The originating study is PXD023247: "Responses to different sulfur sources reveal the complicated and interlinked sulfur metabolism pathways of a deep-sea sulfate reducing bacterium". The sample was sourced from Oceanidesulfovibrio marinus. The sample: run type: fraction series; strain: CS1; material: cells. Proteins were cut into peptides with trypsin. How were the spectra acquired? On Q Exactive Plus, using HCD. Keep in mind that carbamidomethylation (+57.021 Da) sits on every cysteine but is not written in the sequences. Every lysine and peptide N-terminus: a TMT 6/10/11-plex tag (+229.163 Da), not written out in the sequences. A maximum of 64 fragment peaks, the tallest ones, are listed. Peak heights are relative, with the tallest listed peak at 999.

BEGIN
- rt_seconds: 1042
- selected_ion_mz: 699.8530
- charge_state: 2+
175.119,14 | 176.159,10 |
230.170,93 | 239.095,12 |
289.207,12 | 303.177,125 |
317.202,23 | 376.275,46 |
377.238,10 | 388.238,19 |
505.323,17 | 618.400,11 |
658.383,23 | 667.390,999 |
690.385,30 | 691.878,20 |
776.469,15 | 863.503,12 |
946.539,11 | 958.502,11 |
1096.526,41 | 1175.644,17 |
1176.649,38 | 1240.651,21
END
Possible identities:
#1 FQGGGAAYDQR, fairly high, 90%
Mods: only the fixed ones; Molecular formula: C58[13C]4H92N17[15N]O19; Precursor mass error: +1.7 ppm; Measured neutral mass: 1397.691 Da; Order taken from the database: Q2-D9
Peaks accounted for:
m/z 175.12: y1
m/z 230.17: tag ion
m/z 303.18: y2
m/z 377.24: b1
m/z 1096.53: b9